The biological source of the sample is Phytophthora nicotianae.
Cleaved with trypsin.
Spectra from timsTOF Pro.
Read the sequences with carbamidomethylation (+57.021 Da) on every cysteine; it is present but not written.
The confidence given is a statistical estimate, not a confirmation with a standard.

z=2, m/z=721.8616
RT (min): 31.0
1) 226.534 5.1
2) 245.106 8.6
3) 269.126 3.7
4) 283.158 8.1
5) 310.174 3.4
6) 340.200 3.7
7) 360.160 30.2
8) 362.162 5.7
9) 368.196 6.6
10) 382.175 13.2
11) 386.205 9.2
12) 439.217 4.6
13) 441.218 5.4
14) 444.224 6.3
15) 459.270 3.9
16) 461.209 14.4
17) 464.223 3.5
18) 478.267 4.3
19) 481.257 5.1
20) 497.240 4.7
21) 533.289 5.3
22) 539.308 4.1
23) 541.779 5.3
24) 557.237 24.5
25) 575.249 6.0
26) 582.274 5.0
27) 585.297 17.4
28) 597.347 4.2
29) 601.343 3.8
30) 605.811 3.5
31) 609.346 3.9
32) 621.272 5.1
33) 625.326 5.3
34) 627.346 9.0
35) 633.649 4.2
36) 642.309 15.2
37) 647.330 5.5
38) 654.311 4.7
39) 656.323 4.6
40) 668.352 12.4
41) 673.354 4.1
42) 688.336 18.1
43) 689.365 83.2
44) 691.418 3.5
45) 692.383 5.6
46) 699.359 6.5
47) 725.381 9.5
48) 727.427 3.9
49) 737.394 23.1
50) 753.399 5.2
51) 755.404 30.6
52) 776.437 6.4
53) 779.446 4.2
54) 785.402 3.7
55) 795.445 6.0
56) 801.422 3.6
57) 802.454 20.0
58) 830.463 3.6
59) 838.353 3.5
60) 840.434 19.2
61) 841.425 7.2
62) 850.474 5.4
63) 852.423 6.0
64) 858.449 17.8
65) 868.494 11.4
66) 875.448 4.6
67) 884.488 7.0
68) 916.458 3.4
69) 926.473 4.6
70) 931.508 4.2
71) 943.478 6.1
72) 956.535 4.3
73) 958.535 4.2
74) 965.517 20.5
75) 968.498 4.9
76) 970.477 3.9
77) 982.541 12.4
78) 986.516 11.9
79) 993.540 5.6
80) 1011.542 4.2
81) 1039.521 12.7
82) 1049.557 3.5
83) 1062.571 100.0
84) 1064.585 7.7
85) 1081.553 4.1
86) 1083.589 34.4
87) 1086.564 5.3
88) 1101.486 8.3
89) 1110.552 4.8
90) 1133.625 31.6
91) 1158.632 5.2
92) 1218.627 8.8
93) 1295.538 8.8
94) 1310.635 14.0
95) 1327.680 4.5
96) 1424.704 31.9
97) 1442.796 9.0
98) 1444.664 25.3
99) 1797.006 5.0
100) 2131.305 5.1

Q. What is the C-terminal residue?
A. Proline (P).

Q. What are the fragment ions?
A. 269.126 [b(3)-H2O] | 360.160 [y(3)] | 368.196 [b(4)-H2O] | 386.205 [b(4)] | 461.209 [y(4)] | 557.237 [y(5)-H2O] | 575.249 [y(5)] | 585.297 [b(6)] | 642.309 [b(7)] | 688.336 [y(6)] | 737.394 [b(8)-H2O] | 755.404 [b(8)] | 801.422 [y(7)] | 840.434 [y(8)-H2O] | 841.425 [y(8)-NH3] | 850.474 [b(9)-H2O] | 858.449 [y(8)] | 868.494 [b(9)] | 965.517 [b(10)-NH3] | 968.498 [y(9)-H2O] | 982.541 [b(10)] | 986.516 [y(9)] | 993.540 [y(10)-CH4SO] | 1039.521 [y(10)-H2O] | 1083.589 [b(11)] | 1310.635 [b(13)-NH3] | 1327.680 [b(13)]

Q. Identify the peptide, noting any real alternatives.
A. AQSVAQGLLNTPM[Oxidation]P (90%)
Probable second peptide in the scan: FYAPYIPNPAYK, 2+, precursor 722.37. Ions: 382.175 [b(3)] | 478.267 [y(4)] | 689.365 [y(6)] | 802.454 [y(7)] | 1062.571 [y(9)]